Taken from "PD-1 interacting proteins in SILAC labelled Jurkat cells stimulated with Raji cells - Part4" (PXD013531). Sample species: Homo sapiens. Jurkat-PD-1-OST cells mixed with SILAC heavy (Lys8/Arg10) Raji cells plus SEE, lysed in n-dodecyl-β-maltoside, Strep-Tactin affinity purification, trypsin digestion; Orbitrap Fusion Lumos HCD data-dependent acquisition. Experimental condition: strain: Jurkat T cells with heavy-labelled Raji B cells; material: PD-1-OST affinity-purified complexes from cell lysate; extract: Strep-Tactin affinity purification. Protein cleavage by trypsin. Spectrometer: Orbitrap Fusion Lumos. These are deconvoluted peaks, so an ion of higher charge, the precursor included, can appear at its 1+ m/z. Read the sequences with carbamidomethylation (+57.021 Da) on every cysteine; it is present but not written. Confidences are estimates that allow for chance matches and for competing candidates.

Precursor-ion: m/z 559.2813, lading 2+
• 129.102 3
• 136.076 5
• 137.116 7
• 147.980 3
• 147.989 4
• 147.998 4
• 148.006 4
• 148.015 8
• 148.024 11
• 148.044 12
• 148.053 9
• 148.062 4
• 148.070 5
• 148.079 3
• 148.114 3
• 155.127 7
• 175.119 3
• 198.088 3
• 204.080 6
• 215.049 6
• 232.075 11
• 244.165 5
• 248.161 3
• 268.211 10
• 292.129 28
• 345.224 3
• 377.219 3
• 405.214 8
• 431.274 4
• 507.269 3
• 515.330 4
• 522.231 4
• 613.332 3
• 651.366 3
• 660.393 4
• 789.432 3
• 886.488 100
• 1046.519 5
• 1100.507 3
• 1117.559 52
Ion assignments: 137.12 (y1-18), 155.13 (y1), 204.08 (a2), 232.08 (b2), 268.21 (y2), 522.23 (int. PEHSA), 660.39 (y6), 789.43 (y7), 886.49 (y8), 1046.52 (y9), 1117.56 (parent)
ID: ACPEHSAPIK(+8) 0.99
Modifications: a heavy SILAC label on K10
Molecular formula: C41[13C]6H76N12[15N]2O15S
Error: +0.3 ppm
Share of listed intensity explained: 57%
Backbone bonds with an ion: 6 of 9
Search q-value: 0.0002
From protein: Sialin (SLC17A5, Q9NRA2)
Residues: 82-91
Protein's organism: Homo sapiens
Precursor neutral mass: 1116.548 Da
Residues whose order the peaks leave open: H5-P8